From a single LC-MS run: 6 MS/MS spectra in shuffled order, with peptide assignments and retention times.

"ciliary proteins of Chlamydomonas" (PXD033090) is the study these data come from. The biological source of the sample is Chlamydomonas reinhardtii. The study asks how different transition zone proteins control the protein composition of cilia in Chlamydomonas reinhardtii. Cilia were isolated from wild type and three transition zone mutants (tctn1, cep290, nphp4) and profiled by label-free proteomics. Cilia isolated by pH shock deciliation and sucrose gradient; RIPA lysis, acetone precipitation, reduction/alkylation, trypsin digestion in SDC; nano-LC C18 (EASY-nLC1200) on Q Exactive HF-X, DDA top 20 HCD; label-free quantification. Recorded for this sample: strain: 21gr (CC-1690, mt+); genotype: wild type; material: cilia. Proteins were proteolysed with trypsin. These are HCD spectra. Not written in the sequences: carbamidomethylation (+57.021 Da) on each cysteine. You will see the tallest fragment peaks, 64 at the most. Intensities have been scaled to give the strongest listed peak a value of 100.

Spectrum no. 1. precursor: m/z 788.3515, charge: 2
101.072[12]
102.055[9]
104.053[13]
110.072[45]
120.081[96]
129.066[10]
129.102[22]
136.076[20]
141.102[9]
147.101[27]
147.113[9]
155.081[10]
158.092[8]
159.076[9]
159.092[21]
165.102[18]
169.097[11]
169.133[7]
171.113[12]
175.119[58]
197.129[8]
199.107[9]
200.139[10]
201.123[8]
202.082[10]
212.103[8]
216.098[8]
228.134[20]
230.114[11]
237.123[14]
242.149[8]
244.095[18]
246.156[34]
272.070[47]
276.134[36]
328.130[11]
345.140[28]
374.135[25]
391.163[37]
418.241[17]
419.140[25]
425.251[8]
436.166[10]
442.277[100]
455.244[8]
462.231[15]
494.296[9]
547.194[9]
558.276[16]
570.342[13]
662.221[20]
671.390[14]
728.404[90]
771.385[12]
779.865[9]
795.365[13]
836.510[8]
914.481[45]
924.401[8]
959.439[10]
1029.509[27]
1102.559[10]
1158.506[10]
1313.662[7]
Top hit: [-17.0265]-QCFQDWGTQPVAR
Match probability: 0.90
Fragment ions:
101.072[12] <immonium Q>
102.055[9] <?>
104.053[13] <?>
110.072[45] <?>
120.081[96] <immonium F>
129.066[10] <?>
129.102[22] <?>
136.076[20] <?>
141.102[9] <?>
147.101[27] <?>
147.113[9] <?>
155.081[10] <?>
158.092[8] <y(1)-NH3>
159.076[9] <int GT>
159.092[21] <immonium W>
165.102[18] <?>
169.097[11] <?>
169.133[7] <int PV-CO>
171.113[12] <int VA>
175.119[58] <y(1)>
197.129[8] <int PV>
199.107[9] <?>
200.139[10] <?>
201.123[8] <?>
202.082[10] <?>
212.103[8] <int TQ-H2O>
216.098[8] <int QD-CO>
228.134[20] <?>
230.114[11] <int TQ>
237.123[14] <?>
242.149[8] <?>
244.095[18] <int QD>
246.156[34] <y(2)>
272.070[47] <b(2)>
276.134[36] <int FQ>
328.130[11] <?>
345.140[28] <?>
374.135[25] <?>
391.163[37] <int FQD>
418.241[17] <?>
419.140[25] <b(3)>
425.251[8] <y(4)-NH3>
436.166[10] <int CFQ>
442.277[100] <y(4)>
455.244[8] <?>
462.231[15] <?>
494.296[9] <?>
547.194[9] <b(4)>
558.276[16] <?>
570.342[13] <y(5)>
662.221[20] <b(5)>
671.390[14] <y(6)>
728.404[90] <y(7)>
771.385[12] <?>
779.865[9] <?>
795.365[13] <?>
836.510[8] <?>
914.481[45] <y(8)>
924.401[8] <?>
959.439[10] <?>
1029.509[27] <y(9)>
1102.559[10] <?>
1158.506[10] <?>
1313.662[7] <?>
Elution time: 107.6 minutes

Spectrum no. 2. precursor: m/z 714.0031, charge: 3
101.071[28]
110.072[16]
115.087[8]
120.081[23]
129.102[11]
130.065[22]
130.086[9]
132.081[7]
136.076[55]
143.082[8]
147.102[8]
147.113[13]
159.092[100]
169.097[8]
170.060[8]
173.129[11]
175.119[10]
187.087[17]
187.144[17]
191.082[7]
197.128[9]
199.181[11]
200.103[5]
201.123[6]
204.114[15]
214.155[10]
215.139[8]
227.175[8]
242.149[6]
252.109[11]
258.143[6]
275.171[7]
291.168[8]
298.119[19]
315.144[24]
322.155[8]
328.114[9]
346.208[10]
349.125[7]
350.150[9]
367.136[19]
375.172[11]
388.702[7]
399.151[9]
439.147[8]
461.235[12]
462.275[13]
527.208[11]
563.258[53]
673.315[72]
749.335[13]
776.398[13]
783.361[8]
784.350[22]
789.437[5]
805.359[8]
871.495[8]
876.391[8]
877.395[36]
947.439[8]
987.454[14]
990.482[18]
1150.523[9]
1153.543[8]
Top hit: HNDPVWQIYWQPDDAQK
Match probability: 0.99
Fragment ions:
101.071[28] <immonium Q>
110.072[16] <immonium H>
115.087[8] <?>
120.081[23] <?>
129.102[11] <y(1)-H2O>
130.065[22] <?>
130.086[9] <y(1)-NH3>
132.081[7] <?>
136.076[55] <immonium Y>
143.082[8] <?>
147.102[8] <?>
147.113[13] <y(1)>
159.092[100] <immonium W>
169.097[8] <?>
170.060[8] <?>
173.129[11] <?>
175.119[10] <?>
187.087[17] <?>
187.144[17] <?>
191.082[7] <?>
197.128[9] <int PV>
199.181[11] <?>
200.103[5] <int AQ>
201.123[6] <?>
204.114[15] <?>
214.155[10] <int QI-CO>
215.139[8] <?>
227.175[8] <?>
242.149[6] <int QI>
252.109[11] <b(2)>
258.143[6] <y(2)-NH3>
275.171[7] <y(2)>
291.168[8] <?>
298.119[19] <?>
315.144[24] <int WQ>
322.155[8] <int YW-CO>
328.114[9] <int PDD>
346.208[10] <y(3)>
349.125[7] <b(3)-H2O>
350.150[9] <int YW>
367.136[19] <b(3)>
375.172[11] <b(6)++>
388.702[7] <?>
399.151[9] <int PDDA>
439.147[8] <?>
461.235[12] <y(4)>
462.275[13] <?>
527.208[11] <int PDDAQ>
563.258[53] <b(5)>
673.315[72] <y(6)>
749.335[13] <b(6)>
776.398[13] <?>
783.361[8] <y(7)-H2O>
784.350[22] <y(7)-NH3>
789.437[5] <?>
805.359[8] <?>
871.495[8] <?>
876.391[8] <?>
877.395[36] <b(7)>
947.439[8] <?>
987.454[14] <y(8)>
990.482[18] <b(8)>
1150.523[9] <y(9)>
1153.543[8] <b(9)>
Elution time: 110.7 minutes

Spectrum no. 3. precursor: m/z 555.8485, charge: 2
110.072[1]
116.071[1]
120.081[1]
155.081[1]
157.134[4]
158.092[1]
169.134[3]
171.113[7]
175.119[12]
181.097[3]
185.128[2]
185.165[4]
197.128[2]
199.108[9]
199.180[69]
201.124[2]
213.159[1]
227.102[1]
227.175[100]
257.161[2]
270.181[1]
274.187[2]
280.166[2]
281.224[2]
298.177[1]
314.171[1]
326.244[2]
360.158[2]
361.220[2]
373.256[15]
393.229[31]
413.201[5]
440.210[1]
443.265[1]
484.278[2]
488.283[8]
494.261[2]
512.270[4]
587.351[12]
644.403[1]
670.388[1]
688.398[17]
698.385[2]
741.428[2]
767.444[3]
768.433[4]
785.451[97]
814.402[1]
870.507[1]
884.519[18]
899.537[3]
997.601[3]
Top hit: ILVPTVDVVR
Match probability: 0.99
Fragment ions:
110.072[1] <?>
116.071[1] <?>
120.081[1] <?>
155.081[1] <?>
157.134[4] <?>
158.092[1] <y(1)-NH3>
169.134[3] <int VP-CO>
171.113[7] <int PT-CO>
175.119[12] <y(1)>
181.097[3] <int PT-H2O>
185.128[2] <?>
185.165[4] <int LV-CO>
197.128[2] <int VP>
199.108[9] <int PT>
199.180[69] <a(2)>
201.124[2] <int TV>
213.159[1] <int LV>
227.102[1] <?>
227.175[100] <b(2)>
257.161[2] <y(2)-NH3>
270.181[1] <?>
274.187[2] <y(2)>
280.166[2] <int VPT-H2O>
281.224[2] <?>
298.177[1] <int VPT>
314.171[1] <int VDV>
326.244[2] <b(3)>
360.158[2] <?>
361.220[2] <?>
373.256[15] <y(3)>
393.229[31] <y(7)++>
413.201[5] <int PTVD>
440.210[1] <?>
443.265[1] <?>
484.278[2] <?>
488.283[8] <y(4)>
494.261[2] <?>
512.270[4] <int PTVDV>
587.351[12] <y(5)>
644.403[1] <?>
670.388[1] <y(6)-H2O>
688.398[17] <y(6)>
698.385[2] <?>
741.428[2] <?>
767.444[3] <y(7)-H2O>
768.433[4] <?>
785.451[97] <y(7)>
814.402[1] <?>
870.507[1] <?>
884.519[18] <y(8)>
899.537[3] <?>
997.601[3] <y(9)>
Elution time: 108.5 minutes

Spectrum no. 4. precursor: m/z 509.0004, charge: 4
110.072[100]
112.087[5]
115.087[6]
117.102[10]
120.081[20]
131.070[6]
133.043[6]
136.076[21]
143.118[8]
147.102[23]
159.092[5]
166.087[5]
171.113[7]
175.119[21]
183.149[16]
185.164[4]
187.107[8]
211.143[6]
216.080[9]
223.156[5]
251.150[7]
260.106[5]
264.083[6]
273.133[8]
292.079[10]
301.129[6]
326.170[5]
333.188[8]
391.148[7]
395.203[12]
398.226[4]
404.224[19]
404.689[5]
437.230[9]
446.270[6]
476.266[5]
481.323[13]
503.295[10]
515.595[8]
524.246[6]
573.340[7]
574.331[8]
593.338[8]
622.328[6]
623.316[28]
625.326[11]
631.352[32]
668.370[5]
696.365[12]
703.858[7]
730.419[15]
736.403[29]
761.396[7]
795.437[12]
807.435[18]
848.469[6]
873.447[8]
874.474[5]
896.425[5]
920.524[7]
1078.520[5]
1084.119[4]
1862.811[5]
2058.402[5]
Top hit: VCMVHYAGELHIVEYGR
Match probability: 0.99
Fragment ions:
110.072[100] <immonium H>
112.087[5] <immonium R-NH3>
115.087[6] <?>
117.102[10] <?>
120.081[20] <?>
131.070[6] <?>
133.043[6] <immonium C(cam)>
136.076[21] <immonium Y>
143.118[8] <?>
147.102[23] <?>
159.092[5] <?>
166.087[5] <?>
171.113[7] <?>
175.119[21] <y(1)>
183.149[16] <?>
185.164[4] <?>
187.107[8] <?>
211.143[6] <?>
216.080[9] <?>
223.156[5] <?>
251.150[7] <?>
260.106[5] <b(2)>
264.083[6] <?>
273.133[8] <?>
292.079[10] <?>
301.129[6] <?>
326.170[5] <?>
333.188[8] <?>
391.148[7] <b(3)>
395.203[12] <y(3)>
398.226[4] <?>
404.224[19] <?>
404.689[5] <?>
437.230[9] <y(7)++>
446.270[6] <?>
476.266[5] <?>
481.323[13] <?>
503.295[10] <?>
515.595[8] <?>
524.246[6] <y(4)>
573.340[7] <?>
574.331[8] <?>
593.338[8] <?>
622.328[6] <y(11)++>
623.316[28] <y(5)>
625.326[11] <?>
631.352[32] <?>
668.370[5] <?>
696.365[12] <?>
703.858[7] <y(12)++>
730.419[15] <?>
736.403[29] <y(6)>
761.396[7] <?>
795.437[12] <?>
807.435[18] <?>
848.469[6] <?>
873.447[8] <y(7)>
874.474[5] <?>
896.425[5] <?>
920.524[7] <?>
1078.520[5] <?>
1084.119[4] <?>
1862.811[5] <?>
2058.402[5] <?>
Elution time: 105.4 minutes

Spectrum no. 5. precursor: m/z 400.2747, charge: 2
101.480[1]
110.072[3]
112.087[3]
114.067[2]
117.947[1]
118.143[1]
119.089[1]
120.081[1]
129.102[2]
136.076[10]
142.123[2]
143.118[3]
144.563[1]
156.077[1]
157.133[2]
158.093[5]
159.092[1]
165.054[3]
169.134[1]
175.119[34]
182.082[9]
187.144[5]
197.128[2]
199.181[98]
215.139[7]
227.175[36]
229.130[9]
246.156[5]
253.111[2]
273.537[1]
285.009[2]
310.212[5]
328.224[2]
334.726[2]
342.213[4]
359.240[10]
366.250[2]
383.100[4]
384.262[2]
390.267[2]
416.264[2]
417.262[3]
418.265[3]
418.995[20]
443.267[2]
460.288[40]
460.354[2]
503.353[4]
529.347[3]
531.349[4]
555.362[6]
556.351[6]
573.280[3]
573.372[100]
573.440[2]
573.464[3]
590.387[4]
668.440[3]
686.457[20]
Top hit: LLLTLAR
Match probability: 0.99
Fragment ions:
101.480[1] <?>
110.072[3] <?>
112.087[3] <immonium R-NH3>
114.067[2] <?>
117.947[1] <?>
118.143[1] <?>
119.089[1] <?>
120.081[1] <?>
129.102[2] <?>
136.076[10] <?>
142.123[2] <?>
143.118[3] <?>
144.563[1] <?>
156.077[1] <?>
157.133[2] <?>
158.093[5] <y(1)-NH3>
159.092[1] <?>
165.054[3] <?>
169.134[1] <?>
175.119[34] <y(1)>
182.082[9] <?>
187.144[5] <int LT-CO>
197.128[2] <int LT-H2O>
199.181[98] <a(2)>
215.139[7] <int LT>
227.175[36] <b(2)>
229.130[9] <y(2)-NH3>
246.156[5] <y(2)>
253.111[2] <?>
273.537[1] <?>
285.009[2] <?>
310.212[5] <int LLT-H2O>
328.224[2] <int LLT>
334.726[2] <y(6)-H2O++>
342.213[4] <y(3)-NH3>
359.240[10] <y(3)>
366.250[2] <?>
383.100[4] <?>
384.262[2] <?>
390.267[2] <?>
416.264[2] <?>
417.262[3] <?>
418.265[3] <?>
418.995[20] <?>
443.267[2] <?>
460.288[40] <y(4)>
460.354[2] <?>
503.353[4] <?>
529.347[3] <?>
531.349[4] <?>
555.362[6] <y(5)-H2O>
556.351[6] <y(5)-NH3>
573.280[3] <?>
573.372[100] <y(5)>
573.440[2] <?>
573.464[3] <?>
590.387[4] <?>
668.440[3] <y(6)-H2O>
686.457[20] <y(6)>
Elution time: 81.3 minutes

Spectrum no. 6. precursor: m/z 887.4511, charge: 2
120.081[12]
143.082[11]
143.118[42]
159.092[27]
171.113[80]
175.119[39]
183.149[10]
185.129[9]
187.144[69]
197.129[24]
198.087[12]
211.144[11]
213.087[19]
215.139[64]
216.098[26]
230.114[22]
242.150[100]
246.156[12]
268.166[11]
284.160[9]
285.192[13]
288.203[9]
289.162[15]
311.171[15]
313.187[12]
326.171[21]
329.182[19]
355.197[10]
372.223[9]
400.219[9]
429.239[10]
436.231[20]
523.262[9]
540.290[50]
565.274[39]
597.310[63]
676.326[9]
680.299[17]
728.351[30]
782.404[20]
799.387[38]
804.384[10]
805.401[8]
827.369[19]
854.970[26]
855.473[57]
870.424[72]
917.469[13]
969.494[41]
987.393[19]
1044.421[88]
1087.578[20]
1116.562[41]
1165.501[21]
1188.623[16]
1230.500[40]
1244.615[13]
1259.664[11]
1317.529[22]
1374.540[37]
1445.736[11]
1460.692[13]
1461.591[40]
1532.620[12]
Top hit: TIVDTQFVAAMGPPGGGR
Match probability: 0.99
Fragment ions:
120.081[12] <immonium F>
143.082[11] <?>
143.118[42] <?>
159.092[27] <?>
171.113[80] <?>
175.119[39] <y(1)>
183.149[10] <?>
185.129[9] <?>
187.144[69] <a(2)>
197.129[24] <b(2)-H2O>
198.087[12] <?>
211.144[11] <?>
213.087[19] <?>
215.139[64] <b(2)>
216.098[26] <?>
230.114[22] <?>
242.150[100] <?>
246.156[12] <?>
268.166[11] <?>
284.160[9] <?>
285.192[13] <?>
288.203[9] <?>
289.162[15] <y(3)>
311.171[15] <?>
313.187[12] <?>
326.171[21] <?>
329.182[19] <?>
355.197[10] <?>
372.223[9] <?>
400.219[9] <?>
429.239[10] <b(4)>
436.231[20] <?>
523.262[9] <y(6)-NH3>
540.290[50] <y(6)>
565.274[39] <?>
597.310[63] <y(7)>
676.326[9] <?>
680.299[17] <?>
728.351[30] <y(8)>
782.404[20] <?>
799.387[38] <y(9)>
804.384[10] <?>
805.401[8] <?>
827.369[19] <?>
854.970[26] <?>
855.473[57] <?>
870.424[72] <y(10)>
917.469[13] <?>
969.494[41] <y(11)>
987.393[19] <?>
1044.421[88] <?>
1087.578[20] <?>
1116.562[41] <y(12)>
1165.501[21] <?>
1188.623[16] <?>
1230.500[40] <?>
1244.615[13] <y(13)>
1259.664[11] <?>
1317.529[22] <?>
1374.540[37] <?>
1445.736[11] <?>
1460.692[13] <y(15)>
1461.591[40] <?>
1532.620[12] <?>
Likely also present: GLAASGSWGCFDEFNR/2 at m/z 887.39, with b(2) at 171.113 | b(3) at 242.150 | b(4) at 313.187 | b(5) at 400.219 | y(3) at 436.231 | y(4) at 565.274 | y(5) at 680.299 | y(6) at 827.369 | y(7) at 987.393 | y(8) at 1044.421 | y(9) at 1230.500 | y(10) at 1317.529 | y(12) at 1461.591 | y(13) at 1532.620
Elution time: 111.1 minutes